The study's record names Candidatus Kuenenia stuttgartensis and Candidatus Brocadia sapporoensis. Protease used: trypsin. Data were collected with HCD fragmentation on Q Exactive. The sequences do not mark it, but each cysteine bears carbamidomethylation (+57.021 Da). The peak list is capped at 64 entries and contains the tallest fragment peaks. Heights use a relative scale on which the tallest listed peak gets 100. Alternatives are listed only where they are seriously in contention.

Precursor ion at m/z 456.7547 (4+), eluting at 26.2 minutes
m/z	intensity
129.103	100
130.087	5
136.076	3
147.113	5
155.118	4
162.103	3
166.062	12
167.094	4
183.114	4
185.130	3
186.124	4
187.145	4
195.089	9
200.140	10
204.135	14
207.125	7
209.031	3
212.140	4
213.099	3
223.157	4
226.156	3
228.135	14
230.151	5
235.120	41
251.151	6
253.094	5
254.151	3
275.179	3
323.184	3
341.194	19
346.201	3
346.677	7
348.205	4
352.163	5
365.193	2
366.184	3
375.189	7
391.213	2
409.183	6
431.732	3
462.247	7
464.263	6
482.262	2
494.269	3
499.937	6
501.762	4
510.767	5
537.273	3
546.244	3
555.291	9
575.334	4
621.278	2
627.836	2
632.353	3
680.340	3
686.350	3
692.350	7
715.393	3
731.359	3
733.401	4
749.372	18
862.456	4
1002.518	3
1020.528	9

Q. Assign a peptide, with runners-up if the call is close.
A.
1. TKPHLNIGTIGHVDHGK | confident

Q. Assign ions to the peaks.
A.
147.113 y1
204.135 y2
341.194 y3
555.291 y5
692.350 y6
346.677 y6++
749.372 y7
375.189 y7++
862.456 y8
431.732 y8++
1020.528 y10
510.767 y10++
499.937 y14+++
230.151 b2
464.263 b4
346.201 b6++
129.103 y1-H2O
130.087 y1-NH3
186.124 y2-H2O
323.184 y3-H2O
731.359 y7-H2O
366.184 y7-H2O++
1002.518 y10-H2O
501.762 y10-H2O++
212.140 b2-H2O
733.401 b14-H2O++
348.205 internal-PHL
352.163 internal-HVD
365.193 internal-HLN
409.183 internal-GHVD
462.247 internal-PHLN
575.334 internal-PHLNI
632.353 internal-PHLNIG